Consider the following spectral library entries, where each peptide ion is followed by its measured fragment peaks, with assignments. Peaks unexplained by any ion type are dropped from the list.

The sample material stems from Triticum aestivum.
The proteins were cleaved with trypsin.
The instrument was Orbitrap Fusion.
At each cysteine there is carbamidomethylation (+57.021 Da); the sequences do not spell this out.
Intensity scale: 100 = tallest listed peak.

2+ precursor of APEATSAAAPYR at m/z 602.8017
141.102	36	a2
169.097	38	b2
175.118	28	y1
298.139	97	b3
435.235	30	y3
577.308	44	y5
648.346	50	y6
735.380	91	y7
836.427	86	y8
907.462	100	y9
Match probability: 99%

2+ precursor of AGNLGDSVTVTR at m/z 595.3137
129.065	11	b2
158.092	5	y1-NH3
175.118	9	y1
243.108	63	b3
276.166	5	y2
285.155	4	internal-GNL
328.197	21	a4
356.192	9	b4
375.234	4	y3
476.280	19	y4
575.350	14	y5
586.798	5	parent-NH3++
662.381	37	y6
777.410	20	y7
816.419	4	y8-H2O
834.431	100	y8
947.515	10	y9
Match probability: 99%